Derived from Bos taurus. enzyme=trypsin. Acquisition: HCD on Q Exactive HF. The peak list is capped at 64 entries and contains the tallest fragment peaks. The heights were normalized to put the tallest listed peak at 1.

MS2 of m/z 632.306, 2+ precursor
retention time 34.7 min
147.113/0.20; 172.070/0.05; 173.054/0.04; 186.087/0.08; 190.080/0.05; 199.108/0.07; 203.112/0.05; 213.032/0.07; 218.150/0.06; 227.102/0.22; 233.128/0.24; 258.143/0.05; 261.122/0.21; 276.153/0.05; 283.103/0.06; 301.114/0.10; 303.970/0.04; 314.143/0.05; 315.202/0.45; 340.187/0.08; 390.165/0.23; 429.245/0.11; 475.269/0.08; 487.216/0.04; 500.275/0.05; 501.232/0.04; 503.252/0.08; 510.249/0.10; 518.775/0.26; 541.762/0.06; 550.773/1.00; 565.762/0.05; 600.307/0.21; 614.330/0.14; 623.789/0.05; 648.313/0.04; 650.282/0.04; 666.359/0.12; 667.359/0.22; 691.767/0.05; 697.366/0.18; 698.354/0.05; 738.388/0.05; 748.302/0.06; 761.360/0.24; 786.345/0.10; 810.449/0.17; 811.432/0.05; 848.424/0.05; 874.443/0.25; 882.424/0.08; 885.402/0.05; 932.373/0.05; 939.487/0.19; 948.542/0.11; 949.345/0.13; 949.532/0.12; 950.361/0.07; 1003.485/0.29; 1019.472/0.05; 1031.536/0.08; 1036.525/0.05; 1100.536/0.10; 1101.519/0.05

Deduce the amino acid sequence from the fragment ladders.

Precursor at m/z 632.306 and 2+, hence neutral mass 1262.597 Da.

For the y series, read from the C-terminus and start from water plus a proton (19.018):
y1 147.113: +128.095 = K
y2 218.150: +71.037 = A
y3 315.202: +97.052 = P
y4 429.245: +114.043 = N
y6 614.330: +185.085 = a gap that fits A + N, or G + Q (order open)
y7 761.360: +147.030 = M(+15.99)
y8 874.443: +113.083 = L/I
y9 1003.485: +129.042 = E
y10 1100.536: +97.051 = P
Mass difference, last y ion to MH+: 163.07 = Y

Here is the b series, read from the N-terminus and starting from a proton (1.007):
b2 261.122: +260.115 = a gap that fits L/I + M(+15.99), or P + Y (order open)
b3 390.165: +129.043 = E
b4 503.252: +113.087 = L/I
b5 650.282: +147.030 = M(+15.99)

Partial sequence: YPELM[Oxidation][gap 185.085]NPAK. I and L are not distinguished.

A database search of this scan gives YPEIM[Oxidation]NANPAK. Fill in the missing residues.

NA weighs 185.080, for the gap of 185.085.
Its calculated mass is 1262.597 Da, and the precursor gives 1262.597.

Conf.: 99%
Peak annotations: 550.773 y10++, 315.202 y3+, 1003.485 y9+, 518.775 y10-CH4SO++, 874.443 y8+, 761.360 y7+, 233.128 a2+, 390.165 b3+, 227.102 PE internal, 261.122 b2+, 600.307 precursor-CH4SO++, 147.113 y1+, 939.487 y9-CH4SO+, 697.366 y7-CH4SO+, 810.449 y8-CH4SO+, 614.330 y6+, 429.245 y4+, 1100.536 y10+, 503.252 b4+, 340.187 PEI internal, 186.087 NA internal, 199.108 PE-CO internal, 218.150 y2+, 932.373 b8-NH3+, 623.789 precursor-NH3++, 650.282 b5+